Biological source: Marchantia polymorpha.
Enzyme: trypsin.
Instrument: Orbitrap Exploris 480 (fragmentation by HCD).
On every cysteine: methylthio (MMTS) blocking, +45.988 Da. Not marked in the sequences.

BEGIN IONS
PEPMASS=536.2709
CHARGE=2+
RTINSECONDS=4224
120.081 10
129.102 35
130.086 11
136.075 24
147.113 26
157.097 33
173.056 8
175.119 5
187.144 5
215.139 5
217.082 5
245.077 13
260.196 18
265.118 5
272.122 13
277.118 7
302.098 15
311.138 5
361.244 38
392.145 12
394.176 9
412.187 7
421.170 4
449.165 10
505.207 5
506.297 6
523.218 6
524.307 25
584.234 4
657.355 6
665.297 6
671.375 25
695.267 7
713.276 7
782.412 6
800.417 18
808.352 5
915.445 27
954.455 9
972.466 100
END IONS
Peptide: VGDEFYTLK (firm)
Calculated monoisotopic mass: 1070.5284 Da | Error: -1.1 ppm | Bond coverage: 8 of 8 | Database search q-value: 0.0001 | Measured neutral mass: 1070.527 Da | Order taken from the database: none
Explained peaks:
* 972.466 = y8+
* 361.244 = y3+
* 129.102 = a2+
* 157.097 = b2+
* 915.445 = y7+
* 147.113 = y1+
* 671.375 = y5+
* 524.307 = y4+
* 136.075 = imm(Y)
* 260.196 = y2+
* 800.417 = y6+
* 302.098 = int(GDE)
* 245.077 = int(DE)
* 272.122 = b3+
* 392.145 = int(DEF)
* 130.086 = y1-NH3+
* 449.165 = int(GDEF)
* 120.081 = imm(F)
* 394.176 = int(FYT-H2O)
* 954.455 = y8-H2O+
* 173.056 = int(GD)
* 412.187 = int(FYT)
* 277.118 = int(EF)
* 782.412 = y6-H2O+
* 506.297 = y4-H2O+
* 217.082 = int(DE-CO)
* 311.138 = int(FY)
* 215.139 = int(TL)
* 265.118 = int(YT)
* 187.144 = int(TL-CO)